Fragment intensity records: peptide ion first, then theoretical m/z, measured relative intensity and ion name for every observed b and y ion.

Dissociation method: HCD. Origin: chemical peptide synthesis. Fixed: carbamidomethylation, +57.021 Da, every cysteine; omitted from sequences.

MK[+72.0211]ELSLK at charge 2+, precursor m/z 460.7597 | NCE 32
pico 147.113 intens. 29 = y1
pico 260.197 intens. 15 = y2
pico 331.165 intens. 1 = b5++
pico 332.164 intens. 12 = b2
pico 347.229 intens. 1 = y3
pico 460.313 intens. 100 = y4
pico 574.291 intens. 5 = b4
pico 589.356 intens. 59 = y5
pico 661.323 intens. 7 = b5
pico 774.407 intens. 3 = b6

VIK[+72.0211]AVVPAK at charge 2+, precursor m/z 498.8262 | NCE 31
pico 147.113 intens. 19 = y1
pico 213.160 intens. 23 = b2
pico 218.150 intens. 8 = y2
pico 315.203 intens. 100 = y3
pico 341.729 intens. 1 = b6++
pico 390.255 intens. 1 = b7++
pico 392.750 intens. 23 = y7++
pico 413.276 intens. 17 = b3
pico 414.271 intens. 21 = y4
pico 449.292 intens. 20 = y8++
pico 484.313 intens. 10 = b4
pico 513.340 intens. 12 = y5
pico 583.381 intens. 9 = b5
pico 584.377 intens. 49 = y6
pico 682.450 intens. 2 = b6
pico 779.503 intens. 1 = b7
pico 784.493 intens. 64 = y7
pico 897.577 intens. 6 = y8

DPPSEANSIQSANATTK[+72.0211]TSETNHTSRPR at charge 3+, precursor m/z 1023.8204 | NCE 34
pico 175.119 intens. 58 = y1
pico 213.087 intens. 71 = b2
pico 597.251 intens. 31 = b6
pico 1015.996 intens. 42 = y18++
pico 1080.025 intens. 71 = y19++
pico 1136.568 intens. 39 = y20++
pico 1180.083 intens. 79 = y21++
pico 1237.105 intens. 62 = y22++
pico 1272.624 intens. 39 = y23++
pico 1337.145 intens. 32 = y24++
pico 1380.661 intens. 25 = y25++
pico 1429.187 intens. 100 = y26++

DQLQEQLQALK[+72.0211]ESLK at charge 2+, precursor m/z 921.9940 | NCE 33
pico 147.113 intens. 15 = y1
pico 244.093 intens. 100 = b2
pico 260.197 intens. 6 = y2
pico 347.229 intens. 20 = y3
pico 357.177 intens. 25 = b3
pico 476.271 intens. 20 = y4
pico 485.235 intens. 6 = b4
pico 614.278 intens. 8 = b5
pico 676.388 intens. 37 = y5
pico 684.362 intens. 2 = b11++
pico 742.337 intens. 3 = b6
pico 789.472 intens. 23 = y6
pico 855.421 intens. 5 = b7
pico 860.509 intens. 32 = y7
pico 988.567 intens. 26 = y8
pico 1054.516 intens. 2 = b9
pico 1101.651 intens. 26 = y9
pico 1229.710 intens. 17 = y10
pico 1358.753 intens. 29 = y11
pico 1486.811 intens. 11 = y12
pico 1599.895 intens. 2 = y13

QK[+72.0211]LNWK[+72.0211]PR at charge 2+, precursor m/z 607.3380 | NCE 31
pico 175.119 intens. 50 = y1
pico 272.172 intens. 87 = y2
pico 329.182 intens. 32 = b2
pico 386.709 intens. 1 = y5++
pico 442.266 intens. 7 = b3
pico 472.288 intens. 39 = y3
pico 520.282 intens. 2 = b7++
pico 543.309 intens. 7 = y7++
pico 556.309 intens. 1 = b4
pico 658.367 intens. 48 = y4
pico 742.388 intens. 2 = b5
pico 772.410 intens. 69 = y5
pico 885.494 intens. 100 = y6
pico 1085.610 intens. 8 = y7

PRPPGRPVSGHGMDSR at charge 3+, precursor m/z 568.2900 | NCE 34
pico 175.119 intens. 5 = y1
pico 254.161 intens. 45 = b2
pico 262.151 intens. 99 = y2
pico 331.198 intens. 8 = b6++
pico 565.240 intens. 5 = y5
pico 676.828 intens. 5 = y13++
pico 721.359 intens. 100 = b14++
pico 725.354 intens. 53 = y14++
pico 1042.474 intens. 8 = y10

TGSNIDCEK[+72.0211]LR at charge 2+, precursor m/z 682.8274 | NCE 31
pico 159.076 intens. 100 = b2
pico 175.119 intens. 52 = y1
pico 246.108 intens. 7 = b3
pico 288.203 intens. 11 = y2
pico 360.151 intens. 14 = b4
pico 473.235 intens. 3 = b5
pico 488.319 intens. 6 = y3
pico 560.277 intens. 2 = y8++
pico 617.362 intens. 12 = y4
pico 632.304 intens. 1 = y10++
pico 892.419 intens. 1 = y6
pico 1077.452 intens. 1 = b9
pico 1119.546 intens. 3 = y8
pico 1263.600 intens. 4 = y10

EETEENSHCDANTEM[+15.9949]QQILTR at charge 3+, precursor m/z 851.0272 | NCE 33
pico 175.119 intens. 69 = y1
pico 259.092 intens. 40 = b2
pico 276.167 intens. 54 = y2
pico 360.140 intens. 21 = b3
pico 389.251 intens. 100 = y3
pico 502.335 intens. 69 = y4
pico 630.393 intens. 62 = y5
pico 758.452 intens. 72 = y6
pico 905.487 intens. 70 = y7
pico 1034.530 intens. 35 = y8
pico 1135.578 intens. 20 = y9

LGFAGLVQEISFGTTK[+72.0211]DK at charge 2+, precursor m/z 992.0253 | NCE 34
pico 147.113 intens. 9 = y1
pico 171.113 intens. 14 = b2
pico 262.140 intens. 19 = y2
pico 318.181 intens. 32 = b3
pico 389.218 intens. 9 = b4
pico 446.240 intens. 43 = b5
pico 462.256 intens. 49 = y3
pico 559.324 intens. 17 = b6
pico 563.304 intens. 51 = y4
pico 658.392 intens. 4 = b7
pico 664.351 intens. 24 = y5
pico 721.373 intens. 76 = y6
pico 868.441 intens. 50 = y7
pico 915.493 intens. 5 = b9
pico 955.473 intens. 100 = y8
pico 1068.557 intens. 43 = y9
pico 1197.600 intens. 32 = y10
pico 1325.658 intens. 37 = y11
pico 1424.727 intens. 44 = y12
pico 1537.811 intens. 6 = y13
pico 1594.832 intens. 13 = y14
pico 1665.869 intens. 4 = y15

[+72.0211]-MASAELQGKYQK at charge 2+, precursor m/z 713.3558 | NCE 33
pico 147.113 intens. 42 = y1
pico 362.138 intens. 100 = b3
pico 433.175 intens. 57 = b4
pico 532.790 intens. 5 = y9++
pico 562.218 intens. 32 = b5
pico 623.351 intens. 5 = y5
pico 864.494 intens. 28 = y7
pico 993.536 intens. 36 = y8
pico 1064.573 intens. 44 = y9

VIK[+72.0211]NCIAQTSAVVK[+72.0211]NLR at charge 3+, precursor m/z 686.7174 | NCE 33
pico 175.119 intens. 21 = y1
pico 213.160 intens. 19 = b2
pico 264.163 intens. 3 = b4++
pico 288.203 intens. 9 = y2
pico 351.219 intens. 11 = y5++
pico 400.753 intens. 5 = y6++
pico 402.246 intens. 27 = y3
pico 413.276 intens. 23 = b3
pico 527.319 intens. 13 = b4
pico 602.362 intens. 66 = y4
pico 701.430 intens. 100 = y5
pico 800.499 intens. 83 = y6
pico 828.953 intens. 13 = b14++
pico 871.536 intens. 63 = y7
pico 958.568 intens. 74 = y8
pico 1059.616 intens. 60 = y9
pico 1100.577 intens. 3 = b9
pico 1187.674 intens. 21 = y10
pico 1258.711 intens. 13 = y11

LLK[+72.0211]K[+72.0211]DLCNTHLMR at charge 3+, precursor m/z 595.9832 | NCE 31
pico 175.119 intens. 100 = y1
pico 227.175 intens. 87 = b2
pico 278.655 intens. 23 = y4++
pico 306.159 intens. 80 = y2
pico 314.207 intens. 50 = b4++
pico 329.179 intens. 5 = y5++
pico 371.721 intens. 4 = b5++
pico 386.200 intens. 12 = y6++
pico 419.243 intens. 77 = y3
pico 427.292 intens. 74 = b3
pico 556.302 intens. 71 = y4
pico 615.824 intens. 19 = b9++
pico 627.408 intens. 7 = b4
pico 657.350 intens. 48 = y5
pico 740.895 intens. 1 = b11++
pico 742.435 intens. 18 = b5
pico 771.393 intens. 93 = y6
pico 855.519 intens. 8 = b6
pico 931.424 intens. 6 = y7
pico 1359.651 intens. 1 = y10